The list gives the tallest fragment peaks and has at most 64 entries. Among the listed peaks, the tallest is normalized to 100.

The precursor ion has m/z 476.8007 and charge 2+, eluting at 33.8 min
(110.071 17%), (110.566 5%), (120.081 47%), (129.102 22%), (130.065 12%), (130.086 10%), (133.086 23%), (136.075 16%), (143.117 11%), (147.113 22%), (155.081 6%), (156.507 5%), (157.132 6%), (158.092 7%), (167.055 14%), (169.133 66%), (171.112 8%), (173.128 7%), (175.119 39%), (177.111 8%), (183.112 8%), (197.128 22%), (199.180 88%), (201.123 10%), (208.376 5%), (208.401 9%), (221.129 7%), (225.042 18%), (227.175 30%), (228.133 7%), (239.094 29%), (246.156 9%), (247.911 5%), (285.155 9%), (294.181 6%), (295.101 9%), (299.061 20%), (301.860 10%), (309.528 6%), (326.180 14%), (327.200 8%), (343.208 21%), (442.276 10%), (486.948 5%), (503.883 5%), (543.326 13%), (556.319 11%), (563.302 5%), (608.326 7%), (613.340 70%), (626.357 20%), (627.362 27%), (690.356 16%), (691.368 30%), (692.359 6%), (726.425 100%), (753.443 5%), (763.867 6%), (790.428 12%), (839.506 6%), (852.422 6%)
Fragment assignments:
175.119 y1
246.156 y2
343.208 y3
442.276 y4
556.319 y5
613.340 y6
726.425 y7
839.506 y8
227.175 b2
158.092 y1-NH3
326.180 y3-NH3
199.180 a2
285.155 int. LGN
Proposed peptides:
1) LLLGNVPAR, firm, 99%
Modified residues: none; Chemical formula: C43H77N13O11; Theoretical neutral mass: 951.5866 Da; Precursor mass error: +0.3 ppm; Explained intensity: 39%; Bond coverage: 8 of 8; Cleavage: one end was not made by the enzyme; Order taken from the database: none

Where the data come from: Enzymatic digestion was performed using trypsin. Acquisition: HCD on Q Exactive.